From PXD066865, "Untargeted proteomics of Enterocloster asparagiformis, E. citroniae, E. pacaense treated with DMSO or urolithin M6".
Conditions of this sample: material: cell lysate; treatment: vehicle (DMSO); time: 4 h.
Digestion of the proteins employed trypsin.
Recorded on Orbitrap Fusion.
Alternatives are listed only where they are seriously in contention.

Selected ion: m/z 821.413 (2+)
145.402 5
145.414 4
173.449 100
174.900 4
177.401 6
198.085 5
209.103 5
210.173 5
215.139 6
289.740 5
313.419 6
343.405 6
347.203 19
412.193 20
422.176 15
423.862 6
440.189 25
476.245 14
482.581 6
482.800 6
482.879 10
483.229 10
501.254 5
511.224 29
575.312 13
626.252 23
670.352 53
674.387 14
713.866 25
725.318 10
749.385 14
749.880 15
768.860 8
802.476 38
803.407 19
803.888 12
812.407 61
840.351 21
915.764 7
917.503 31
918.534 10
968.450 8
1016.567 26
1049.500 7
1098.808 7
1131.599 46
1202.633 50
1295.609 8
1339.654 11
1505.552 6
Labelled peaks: y3 +ATR 347.20 | y4 +E 476.25 | y5 +V 575.31 | y6 +V 674.39 | y7 +K 802.48 | y8 +D 917.50 | y9 +V 1016.57 | y10 +D 1131.60 | y11 +A 1202.63 | y12(2+) +H 670.35 | y13(2+) +S 713.87 | y14(2+) +A 749.39 | b5 440.19 | b6 +A 511.22 | b7 +D 626.25 | b8 +V 725.32 | b9 +D 840.35 | b10 +K 968.45 | b13 +VVE 1295.61 | b3-18 198.09 | b5-18 422.18 | b11-18 1049.50 | a5 412.19 | a6 483.23 | precursor-18(2+) 812.41 | int. HA 209.10 | y14(2+) M+1 749.88
Best match: GSASHADVDKVVEATR
Confidence in the match: firm
Other possibilities: none found
Elemental formula: C67H112N22O26
Theoretical neutral mass: 1640.8118 Da
Explained intensity: 70%
Cleavages seen: 12 of 15
Precursor neutral mass: 1640.811 Da